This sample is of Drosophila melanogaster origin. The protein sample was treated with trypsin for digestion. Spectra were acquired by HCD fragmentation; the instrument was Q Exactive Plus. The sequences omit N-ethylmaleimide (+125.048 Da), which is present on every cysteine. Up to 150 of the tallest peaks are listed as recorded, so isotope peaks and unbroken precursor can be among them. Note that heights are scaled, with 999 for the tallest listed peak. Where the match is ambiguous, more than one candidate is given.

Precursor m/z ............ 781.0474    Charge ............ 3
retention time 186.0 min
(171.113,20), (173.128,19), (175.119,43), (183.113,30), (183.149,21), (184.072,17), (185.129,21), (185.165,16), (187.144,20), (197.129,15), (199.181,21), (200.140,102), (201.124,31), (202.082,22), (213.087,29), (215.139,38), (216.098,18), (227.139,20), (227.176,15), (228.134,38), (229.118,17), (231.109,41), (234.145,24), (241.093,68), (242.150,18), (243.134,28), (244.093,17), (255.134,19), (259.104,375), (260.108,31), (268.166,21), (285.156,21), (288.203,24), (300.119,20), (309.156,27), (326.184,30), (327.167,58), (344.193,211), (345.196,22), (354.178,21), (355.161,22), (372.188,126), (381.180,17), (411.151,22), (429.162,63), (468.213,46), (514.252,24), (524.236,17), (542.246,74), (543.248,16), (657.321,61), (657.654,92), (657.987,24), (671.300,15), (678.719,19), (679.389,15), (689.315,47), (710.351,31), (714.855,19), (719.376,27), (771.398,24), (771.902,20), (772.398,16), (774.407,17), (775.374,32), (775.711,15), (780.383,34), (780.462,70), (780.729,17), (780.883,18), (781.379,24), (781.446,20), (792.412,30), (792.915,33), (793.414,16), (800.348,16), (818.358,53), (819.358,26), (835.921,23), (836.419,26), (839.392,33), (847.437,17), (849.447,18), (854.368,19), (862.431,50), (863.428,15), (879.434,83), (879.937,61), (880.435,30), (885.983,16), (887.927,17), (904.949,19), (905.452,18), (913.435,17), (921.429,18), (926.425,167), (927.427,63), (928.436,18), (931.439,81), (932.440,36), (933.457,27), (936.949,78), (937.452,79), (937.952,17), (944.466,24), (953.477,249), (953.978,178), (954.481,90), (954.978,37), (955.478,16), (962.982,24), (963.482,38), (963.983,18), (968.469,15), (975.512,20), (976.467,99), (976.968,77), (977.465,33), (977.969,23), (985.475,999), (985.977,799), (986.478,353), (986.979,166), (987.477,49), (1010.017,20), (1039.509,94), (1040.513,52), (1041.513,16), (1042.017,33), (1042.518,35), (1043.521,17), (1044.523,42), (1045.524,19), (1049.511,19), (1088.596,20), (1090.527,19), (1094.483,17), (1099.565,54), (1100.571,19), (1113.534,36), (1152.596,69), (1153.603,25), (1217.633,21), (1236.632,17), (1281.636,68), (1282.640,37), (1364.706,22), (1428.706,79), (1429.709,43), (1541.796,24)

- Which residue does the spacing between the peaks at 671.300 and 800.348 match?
  The residue mass of glutamate (E) is 129.043, which matches the gap of 129.048.

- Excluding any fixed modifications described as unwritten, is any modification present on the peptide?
  Yes (oxidation on M19).

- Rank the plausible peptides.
  GSNLPDSELFELISENKSM[Oxidation]SK (near certain)

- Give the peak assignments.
  173.128 is internal IS-CO; 183.113 is internal IS-H2O; 184.072 is internal SN-H2O; 199.181 is internal LI-CO; 200.140 is internal NL-CO; 201.124 is internal IS; 202.082 is internal SN; 213.087 is internal PD; 215.139 is internal EL-CO; 216.098 is internal EN-CO; 227.176 is internal LI; 228.134 is internal NL; 231.109 is a3+; 234.145 is y2+; 241.093 is b3-H2O+; 243.134 is internal EL; 244.093 is internal EN; 259.104 is b3+; 260.108 is b3+ 13C; 300.119 is internal PDS; 344.193 is a4+; 345.196 is a4+ 13C; 354.178 is b4-H2O+; 355.161 is b4-NH3+; 372.188 is b4+; 381.180 is y3+; 429.162 is internal PDSE; 468.213 is y4+; 542.246 is internal PDSEL; 543.248 is internal PDSEL 13C; 671.300 is b7+; 689.315 is internal PDSELF; 710.351 is y6+; 714.855 is y12++; 771.398 is y13++; 771.902 is y13++ 13C; 772.398 is y13++ 13C2; 775.374 is prec-NH3+++; 775.711 is prec-NH3+++ 13C; 800.348 is b8+; 835.921 is y14++; 836.419 is y14++ 13C; 839.392 is y7+; 847.437 is y15-CH4SO++; 862.431 is y8-CH4SO+; 863.428 is y8-CH4SO+ 13C; 879.434 is y15++; 879.937 is y15++ 13C; 880.435 is y15++ 13C2; 904.949 is y16-CH4SO++; 905.452 is y16-CH4SO++ 13C; 913.435 is b9+; 926.425 is y8+; 927.427 is y8+ 13C; 928.436 is y8+ 13C2; 936.949 is y16++; 937.452 is y16++ 13C; 937.952 is y16++ 13C2; 953.477 is y17-CH4SO++; 953.978 is y17-CH4SO++ 13C; 954.481 is y17-CH4SO++ 13C2; 954.978 is y17-CH4SO++ 13C3; 975.512 is y9-CH4SO+; 976.467 is y17-H2O++; 976.968 is y17-H2O++ 13C; 977.465 is y17-H2O++ 13C2; 977.969 is y17-H2O++ 13C3; 985.475 is y17++; 985.977 is y17++ 13C; 986.478 is y17++ 13C2; 986.979 is y17++ 13C3; 1010.017 is y18-CH4SO++; 1039.509 is y9+; 1040.513 is y9+ 13C; 1041.513 is y9+ 13C2; 1042.017 is y18++; 1042.518 is y18++ 13C; 1088.596 is y10-CH4SO+; 1090.527 is y19-NH3++; 1152.596 is y10+; 1153.603 is y10+ 13C; 1217.633 is y11-CH4SO+; 1281.636 is y11+; 1282.640 is y11+ 13C; 1364.706 is y12-CH4SO+; 1428.706 is y12+; 1429.709 is y12+ 13C; 1541.796 is y13+